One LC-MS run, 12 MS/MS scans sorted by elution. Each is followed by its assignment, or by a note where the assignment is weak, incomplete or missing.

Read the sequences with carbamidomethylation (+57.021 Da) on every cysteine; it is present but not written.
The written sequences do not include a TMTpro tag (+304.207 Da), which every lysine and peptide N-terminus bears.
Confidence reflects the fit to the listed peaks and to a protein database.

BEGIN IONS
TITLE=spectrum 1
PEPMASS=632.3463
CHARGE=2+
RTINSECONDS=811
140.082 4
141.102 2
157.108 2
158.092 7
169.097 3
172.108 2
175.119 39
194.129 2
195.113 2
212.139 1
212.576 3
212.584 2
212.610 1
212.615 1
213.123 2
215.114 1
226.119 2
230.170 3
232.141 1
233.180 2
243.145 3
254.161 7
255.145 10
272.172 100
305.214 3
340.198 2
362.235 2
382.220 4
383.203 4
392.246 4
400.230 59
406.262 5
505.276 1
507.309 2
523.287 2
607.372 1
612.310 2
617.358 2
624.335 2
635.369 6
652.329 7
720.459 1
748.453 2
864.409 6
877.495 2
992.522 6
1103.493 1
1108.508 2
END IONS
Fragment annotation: 157.11 (y1-H2O); 158.09 (y1-NH3); 175.12 (y1); 254.16 (y2-H2O); 255.15 (y2-NH3); 272.17 (y2); 305.21 (intact tag); 406.26 (b1); 507.31 (b2); 607.37 (a3); 617.36 (b3-H2O); 635.37 (b3); 720.46 (a4); 748.45 (b4); 877.50 (b5); 992.52 (b6)
Interpretation: TTQIEDPR [0.90]
Intensity explained: 59%
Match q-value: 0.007
Order not fixed by the main ion series: none

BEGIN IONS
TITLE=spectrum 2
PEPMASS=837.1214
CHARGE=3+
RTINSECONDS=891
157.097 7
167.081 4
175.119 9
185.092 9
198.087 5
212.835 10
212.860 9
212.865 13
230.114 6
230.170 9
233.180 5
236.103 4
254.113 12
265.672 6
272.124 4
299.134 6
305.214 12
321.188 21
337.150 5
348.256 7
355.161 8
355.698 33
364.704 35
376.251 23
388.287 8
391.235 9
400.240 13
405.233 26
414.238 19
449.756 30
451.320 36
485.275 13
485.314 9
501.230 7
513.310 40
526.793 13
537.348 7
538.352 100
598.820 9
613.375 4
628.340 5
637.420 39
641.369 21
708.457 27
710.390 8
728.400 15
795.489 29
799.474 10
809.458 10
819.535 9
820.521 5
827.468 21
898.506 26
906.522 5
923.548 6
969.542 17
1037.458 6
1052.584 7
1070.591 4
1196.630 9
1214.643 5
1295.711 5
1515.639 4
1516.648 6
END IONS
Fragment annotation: 157.10 (SP-CO internal); 167.08 (SP-H2O internal); 185.09 (SP internal); 230.11 (TQ internal); 254.11 (SPS-H2O internal); 272.12 (SPS internal); 305.21 (intact tag); 321.19 (b3++); 348.26 (a1); 355.70 (b4-H2O++); 364.70 (b4++); 376.25 (b1); 405.23 (b5-H2O++); 414.24 (b5++); 449.76 (b6++); 451.32 (y1); 485.28 (b7++); 485.31 (a2); 501.23 (PSSTQ internal); 513.31 (b2); 526.79 (b8-H2O++); 538.35 (y2); 598.82 (b10-H2O++); 613.38 (a3); 637.42 (y3); 641.37 (b3); 708.46 (y4); 710.39 (b4-H2O); 728.40 (b4); 795.49 (y5); 799.47 (a5); 809.46 (b5-H2O); 827.47 (b5); 898.51 (b6); 906.52 (y6-NH3); 923.55 (y6); 969.54 (b7); 1052.58 (b8-H2O); 1070.59 (b8); 1196.63 (b10-H2O); 1214.64 (b10); 1295.71 (y10)
Interpretation: AHQSVAATGSPSSTQSAVSK [0.99]
Intensity explained: 82%
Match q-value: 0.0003
Order not fixed by the main ion series: G9-S10, P11-T14

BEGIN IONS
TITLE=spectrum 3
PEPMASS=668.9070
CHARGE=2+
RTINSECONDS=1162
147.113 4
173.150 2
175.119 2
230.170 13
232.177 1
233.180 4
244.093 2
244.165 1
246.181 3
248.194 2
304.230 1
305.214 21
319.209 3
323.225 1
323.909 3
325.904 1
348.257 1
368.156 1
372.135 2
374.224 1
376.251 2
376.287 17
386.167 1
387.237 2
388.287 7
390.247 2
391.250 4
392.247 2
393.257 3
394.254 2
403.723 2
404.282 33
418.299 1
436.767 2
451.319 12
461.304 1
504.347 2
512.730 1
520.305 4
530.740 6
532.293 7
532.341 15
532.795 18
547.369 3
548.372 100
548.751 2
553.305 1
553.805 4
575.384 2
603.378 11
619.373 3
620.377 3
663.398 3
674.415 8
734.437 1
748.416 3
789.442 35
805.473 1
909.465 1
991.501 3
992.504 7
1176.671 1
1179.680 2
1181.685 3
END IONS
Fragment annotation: 305.21 (intact tag); 376.29 (a1); 386.17 (QAAD internal); 404.28 (b1); 451.32 (y1); 504.35 (a2); 532.34 (b2); 548.37 (y2); 575.38 (a3); 603.38 (b3); 663.40 (y3); 674.42 (b4); 734.44 (y4); 789.44 (b5); 805.47 (y5)
Interpretation: VQAADPK [0.99]
Intensity explained: 63%
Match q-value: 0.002
Order not fixed by the main ion series: none

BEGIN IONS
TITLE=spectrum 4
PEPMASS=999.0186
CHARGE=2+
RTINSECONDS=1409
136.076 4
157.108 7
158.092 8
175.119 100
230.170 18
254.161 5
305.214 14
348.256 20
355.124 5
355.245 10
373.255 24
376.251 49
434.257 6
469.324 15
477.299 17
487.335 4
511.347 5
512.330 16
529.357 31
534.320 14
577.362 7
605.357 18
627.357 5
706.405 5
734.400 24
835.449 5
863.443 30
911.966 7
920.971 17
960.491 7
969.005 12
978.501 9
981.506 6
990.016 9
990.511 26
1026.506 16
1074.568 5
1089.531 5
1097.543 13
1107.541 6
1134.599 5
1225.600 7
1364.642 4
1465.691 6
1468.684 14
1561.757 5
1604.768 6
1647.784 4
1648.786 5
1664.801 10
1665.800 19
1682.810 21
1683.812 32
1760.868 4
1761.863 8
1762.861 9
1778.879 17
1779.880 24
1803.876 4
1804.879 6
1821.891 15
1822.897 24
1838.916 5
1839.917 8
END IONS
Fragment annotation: 136.08 (immonium Y); 157.11 (y1-H2O); 158.09 (y1-NH3); 175.12 (y1); 305.21 (intact tag); 348.26 (a1); 355.25 (VVR internal); 376.25 (b1); 477.30 (b2); 511.35 (y4-H2O); 512.33 (y4-NH3); 529.36 (y4); 534.32 (b3); 577.36 (a4); 605.36 (b4); 627.36 (y5-NH3); 706.41 (a5); 734.40 (b5); 835.45 (a6); 863.44 (b6); 911.97 (b14++); 990.02 (p-H2O++); 990.51 (p-NH3++); 1026.51 (b7); 1097.54 (b8); 1134.60 (y9); 1225.60 (b9); 1468.68 (b11); 1604.77 (y14-NH3)
Interpretation: ATGAEEYAQQDVVRR [0.99]
Intensity explained: 57%
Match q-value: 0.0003
Order not fixed by the main ion series: Q10-D11, V12-R14

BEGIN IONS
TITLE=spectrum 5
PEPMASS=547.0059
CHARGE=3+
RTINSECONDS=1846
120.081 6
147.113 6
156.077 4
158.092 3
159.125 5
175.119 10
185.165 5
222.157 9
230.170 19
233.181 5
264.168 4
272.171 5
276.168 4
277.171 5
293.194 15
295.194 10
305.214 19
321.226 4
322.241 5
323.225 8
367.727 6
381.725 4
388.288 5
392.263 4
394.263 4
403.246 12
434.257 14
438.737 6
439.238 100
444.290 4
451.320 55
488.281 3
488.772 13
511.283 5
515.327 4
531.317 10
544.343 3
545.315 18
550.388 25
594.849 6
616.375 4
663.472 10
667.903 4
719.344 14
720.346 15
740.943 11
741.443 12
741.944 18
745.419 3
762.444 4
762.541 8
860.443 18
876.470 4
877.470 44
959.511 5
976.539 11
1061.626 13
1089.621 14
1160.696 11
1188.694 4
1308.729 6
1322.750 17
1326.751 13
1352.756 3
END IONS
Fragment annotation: 305.21 (intact tag); 381.73 (b4++); 439.24 (b5++); 451.32 (y1); 488.77 (b6++); 515.33 (b2-NH3); 545.32 (b7++); 550.39 (y2); 594.85 (b8++); 616.38 (b3-NH3); 663.47 (y3); 745.42 (b4-NH3); 762.44 (b4); 762.54 (y4); 860.44 (b5-NH3); 877.47 (b5); 959.51 (b6-NH3); 976.54 (b6); 1061.63 (a7); 1089.62 (b7); 1160.70 (a8); 1188.69 (b8)
Interpretation: RATEDVLVK [0.99]
Intensity explained: 55%
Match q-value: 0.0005
Order not fixed by the main ion series: R1-E4

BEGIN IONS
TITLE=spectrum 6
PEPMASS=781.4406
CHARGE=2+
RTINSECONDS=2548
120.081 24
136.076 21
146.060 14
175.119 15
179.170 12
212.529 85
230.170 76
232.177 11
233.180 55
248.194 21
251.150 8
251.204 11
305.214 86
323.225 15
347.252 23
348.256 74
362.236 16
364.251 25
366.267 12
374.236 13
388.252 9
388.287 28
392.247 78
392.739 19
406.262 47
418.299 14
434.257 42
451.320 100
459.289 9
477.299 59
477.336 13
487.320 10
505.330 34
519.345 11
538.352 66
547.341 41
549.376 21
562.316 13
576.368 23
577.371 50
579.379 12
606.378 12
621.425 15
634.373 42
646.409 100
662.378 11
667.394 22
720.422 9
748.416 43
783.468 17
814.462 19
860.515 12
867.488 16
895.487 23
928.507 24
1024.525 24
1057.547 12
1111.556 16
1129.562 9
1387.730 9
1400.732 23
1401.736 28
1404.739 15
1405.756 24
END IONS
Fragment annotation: 120.08 (immonium F); 305.21 (intact tag); 364.25 (a1); 392.25 (b1); 451.32 (y1); 477.34 (a2); 487.32 (b2-H2O); 505.33 (b2); 538.35 (y2); 606.38 (a3); 634.37 (b3); 667.39 (y3); 720.42 (a4); 748.42 (b4); 814.46 (y4); 867.49 (a5); 895.49 (b5); 928.51 (y5); 1024.53 (b6); 1057.55 (y6); 1111.56 (b7)
Interpretation: SLENFESK [0.98]
Intensity explained: 38%
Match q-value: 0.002
Order not fixed by the main ion series: none

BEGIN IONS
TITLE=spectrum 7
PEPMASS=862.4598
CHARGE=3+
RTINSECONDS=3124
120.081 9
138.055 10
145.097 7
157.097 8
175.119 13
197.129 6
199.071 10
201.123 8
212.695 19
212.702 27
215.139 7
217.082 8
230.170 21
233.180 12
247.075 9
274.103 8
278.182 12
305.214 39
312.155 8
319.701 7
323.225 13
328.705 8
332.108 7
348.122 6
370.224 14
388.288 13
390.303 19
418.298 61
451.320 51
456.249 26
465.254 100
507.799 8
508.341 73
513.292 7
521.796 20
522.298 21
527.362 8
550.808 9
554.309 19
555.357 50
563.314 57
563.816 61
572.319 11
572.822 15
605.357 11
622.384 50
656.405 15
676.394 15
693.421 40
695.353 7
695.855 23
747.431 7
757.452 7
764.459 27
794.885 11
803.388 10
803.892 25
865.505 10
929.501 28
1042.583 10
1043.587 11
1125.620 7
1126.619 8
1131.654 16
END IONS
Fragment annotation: -
Interpretation: not identified

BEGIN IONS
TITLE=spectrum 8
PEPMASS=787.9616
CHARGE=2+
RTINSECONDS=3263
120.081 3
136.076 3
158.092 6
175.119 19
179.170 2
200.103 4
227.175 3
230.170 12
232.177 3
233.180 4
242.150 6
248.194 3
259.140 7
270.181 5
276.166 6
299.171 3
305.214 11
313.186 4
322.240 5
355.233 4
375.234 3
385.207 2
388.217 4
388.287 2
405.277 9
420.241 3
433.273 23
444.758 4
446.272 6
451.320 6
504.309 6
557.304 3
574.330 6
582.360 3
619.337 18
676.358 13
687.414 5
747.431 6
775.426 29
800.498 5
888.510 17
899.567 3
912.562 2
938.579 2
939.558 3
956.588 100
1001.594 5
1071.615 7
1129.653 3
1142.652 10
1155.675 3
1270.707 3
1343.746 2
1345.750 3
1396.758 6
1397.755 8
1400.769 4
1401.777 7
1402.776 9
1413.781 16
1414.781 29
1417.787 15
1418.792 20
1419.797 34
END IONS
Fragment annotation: 158.09 (y1-NH3); 175.12 (y1); 200.10 (QA internal); 227.18 (LL internal); 242.15 (LQ internal); 259.14 (y2-NH3); 270.18 (GVL internal); 276.17 (y2); 299.17 (QAV internal); 305.21 (intact tag); 313.19 (LQA internal); 355.23 (LLQ internal); 375.23 (y3); 385.21 (DGVL internal); 405.28 (a1); 433.27 (b1); 446.27 (y4); 504.31 (b2); 557.30 (y5-NH3); 574.33 (y5); 619.34 (b3); 676.36 (b4); 687.41 (y6); 747.43 (a5); 775.43 (b5); 800.50 (y7); 888.51 (b6); 899.57 (y8); 938.58 (y9-H2O); 939.56 (y9-NH3); 956.59 (y9); 1001.59 (b7); 1071.62 (y10); 1129.65 (b8); 1142.65 (y11)
Interpretation: QADGVLLQAVTR [0.99]
Intensity explained: 62%
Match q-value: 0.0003
Order not fixed by the main ion series: none

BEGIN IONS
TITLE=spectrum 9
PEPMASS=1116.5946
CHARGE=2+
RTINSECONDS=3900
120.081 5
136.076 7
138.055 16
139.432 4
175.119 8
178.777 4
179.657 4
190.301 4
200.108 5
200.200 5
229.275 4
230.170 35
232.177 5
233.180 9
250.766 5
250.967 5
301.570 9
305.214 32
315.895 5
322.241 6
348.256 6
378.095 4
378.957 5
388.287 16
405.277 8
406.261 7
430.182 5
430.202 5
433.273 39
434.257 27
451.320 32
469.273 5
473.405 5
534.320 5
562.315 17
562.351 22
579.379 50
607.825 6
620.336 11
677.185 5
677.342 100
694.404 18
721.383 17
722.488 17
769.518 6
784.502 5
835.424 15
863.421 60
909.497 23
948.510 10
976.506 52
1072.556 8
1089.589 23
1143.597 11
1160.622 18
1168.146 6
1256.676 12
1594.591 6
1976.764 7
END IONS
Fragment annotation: 136.08 (immonium Y); 305.21 (intact tag); 405.28 (a1); 433.27 (b1); 451.32 (y1); 534.32 (a2); 562.32 (b2); 562.35 (y2-NH3); 579.38 (y2); 620.34 (y8-NH3++); 677.34 (b3); 694.40 (y3); 835.42 (a4); 863.42 (b4); 909.50 (y5); 948.51 (a5); 976.51 (b5); 1072.56 (y6); 1089.59 (b6); 1143.60 (y7); 1160.62 (b7); 1256.68 (y8)
Interpretation: QEDWILAYSQDQK [0.99]
Intensity explained: 66%
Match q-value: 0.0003
Order not fixed by the main ion series: S9-Q10

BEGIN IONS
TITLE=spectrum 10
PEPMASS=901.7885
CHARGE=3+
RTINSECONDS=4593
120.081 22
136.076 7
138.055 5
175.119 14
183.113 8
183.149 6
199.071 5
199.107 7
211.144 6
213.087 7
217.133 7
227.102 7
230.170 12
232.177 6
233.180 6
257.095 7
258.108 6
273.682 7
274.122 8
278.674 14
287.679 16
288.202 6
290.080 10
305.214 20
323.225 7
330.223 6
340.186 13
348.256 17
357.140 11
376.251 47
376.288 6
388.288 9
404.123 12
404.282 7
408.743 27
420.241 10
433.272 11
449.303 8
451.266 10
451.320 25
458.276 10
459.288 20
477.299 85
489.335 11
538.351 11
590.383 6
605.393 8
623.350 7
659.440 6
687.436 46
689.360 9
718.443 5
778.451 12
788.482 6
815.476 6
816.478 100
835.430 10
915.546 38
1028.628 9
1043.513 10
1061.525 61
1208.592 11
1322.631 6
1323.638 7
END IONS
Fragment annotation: 120.08 (immonium F); 136.08 (immonium Y); 175.12 (y1); 183.15 (PI-CO internal); 199.11 (TP internal); 211.14 (PI internal); 227.10 (PE internal); 274.12 (LC internal); 288.20 (y2); 290.08 (CE internal); 305.21 (intact tag); 340.19 (PIE internal); 348.26 (a1); 376.25 (b1); 404.12 (CEN internal); 449.30 (a2); 451.27 (y3); 459.29 (b2-H2O); 477.30 (b2); 623.35 (y5); 659.44 (a4); 687.44 (b4); 788.48 (a5); 816.48 (b5); 835.43 (y7-CH4SO); 915.55 (b6); 1028.63 (b7); 1061.53 (y9-CH4SO); 1208.59 (y10-CH4SO); 1322.63 (y11-CH4SO); 1323.64 (y11-CH4SO isotope)
Interpretation: ATPIEVLCENFPEEM[+15.9949]ATYLR [0.90]
Intensity explained: 67%
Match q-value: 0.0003
Order not fixed by the main ion series: P3-I4, C8-M15, A16-T17

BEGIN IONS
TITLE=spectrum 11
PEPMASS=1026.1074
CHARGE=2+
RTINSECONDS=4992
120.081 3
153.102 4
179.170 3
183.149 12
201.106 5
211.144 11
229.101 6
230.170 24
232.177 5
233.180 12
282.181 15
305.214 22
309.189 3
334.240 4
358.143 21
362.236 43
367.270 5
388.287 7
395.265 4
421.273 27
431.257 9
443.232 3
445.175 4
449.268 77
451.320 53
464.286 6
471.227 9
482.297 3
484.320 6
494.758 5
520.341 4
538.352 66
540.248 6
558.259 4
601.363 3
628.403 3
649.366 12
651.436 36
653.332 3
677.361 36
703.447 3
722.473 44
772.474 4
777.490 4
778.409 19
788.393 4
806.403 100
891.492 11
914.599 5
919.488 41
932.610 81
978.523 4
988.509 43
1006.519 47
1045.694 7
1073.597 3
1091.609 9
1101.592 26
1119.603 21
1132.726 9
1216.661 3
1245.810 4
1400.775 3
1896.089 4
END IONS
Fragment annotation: 183.15 (LP-CO internal); 201.11 (PM-CO internal); 211.14 (LP internal); 229.10 (PM internal); 282.18 (PIA internal); 305.21 (intact tag); 334.24 (a1); 358.14 (PME internal); 362.24 (b1); 395.27 (LPIA internal); 421.27 (a2); 431.26 (b2-H2O); 445.18 (SPME internal); 449.27 (b2); 451.32 (y1); 471.23 (PMEI internal); 482.30 (PIALS internal); 520.34 (y2-H2O); 538.35 (y2); 558.26 (PMEIS internal); 649.37 (a4); 651.44 (y3); 677.36 (b4); 722.47 (y4); 778.41 (a5); 788.39 (b5-H2O); 806.40 (b5); 891.49 (a6); 914.60 (y6-H2O); 919.49 (b6); 932.61 (y6); 978.52 (a7); 988.51 (b7-H2O); 1006.52 (b7); 1045.69 (y7); 1091.61 (a8); 1101.59 (b8-H2O); 1119.60 (b8); 1132.73 (y8); 1216.66 (b9); 1245.81 (y9); 1400.78 (b11)
Interpretation: GSPMEISLPIALSK [0.99]
Intensity explained: 89%
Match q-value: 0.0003
Order not fixed by the main ion series: P3-M4

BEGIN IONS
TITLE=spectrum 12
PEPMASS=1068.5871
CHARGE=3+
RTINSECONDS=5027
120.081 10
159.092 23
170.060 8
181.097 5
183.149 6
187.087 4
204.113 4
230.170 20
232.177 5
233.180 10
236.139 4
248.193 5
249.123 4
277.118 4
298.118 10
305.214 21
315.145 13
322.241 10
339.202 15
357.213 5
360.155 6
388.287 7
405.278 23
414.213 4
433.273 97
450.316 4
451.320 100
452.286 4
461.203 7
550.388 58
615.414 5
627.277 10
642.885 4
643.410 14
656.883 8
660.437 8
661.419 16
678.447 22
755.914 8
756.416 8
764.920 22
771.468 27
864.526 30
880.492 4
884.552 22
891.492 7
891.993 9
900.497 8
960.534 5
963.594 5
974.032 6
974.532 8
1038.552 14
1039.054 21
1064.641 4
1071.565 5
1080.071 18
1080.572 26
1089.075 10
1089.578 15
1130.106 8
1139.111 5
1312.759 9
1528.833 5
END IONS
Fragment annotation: 120.08 (immonium F); 159.09 (immonium W); 249.12 (FT internal); 277.12 (FE internal); 305.21 (intact tag); 315.15 (WQ internal); 339.20 (PIQ internal); 405.28 (a1); 414.21 (VWQ internal); 433.27 (b1); 451.32 (y1); 452.29 (PIQI internal); 461.20 (PFTD internal); 550.39 (y2); 615.41 (a3); 643.41 (b3); 660.44 (y3-H2O); 661.42 (y3-NH3); 678.45 (y3); 771.47 (b4); 864.53 (y4); 884.55 (b5); 963.59 (y5); 1064.64 (y6); 1312.76 (b9-CH4SO); 1528.83 (b11-CH4SO)
Interpretation: QPIQITM[+15.9949]PFTDIGTFETVWQVK [0.90]
Intensity explained: 62%
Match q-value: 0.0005
Order not fixed by the main ion series: P2-I3, T6-E16

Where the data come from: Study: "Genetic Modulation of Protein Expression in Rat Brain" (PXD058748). organism=Rattus norvegicus. Recorded for this sample: material: whole brain. For digestion, trypsin was used. Fragmentation was carried out by HCD, with Orbitrap Fusion as the instrument.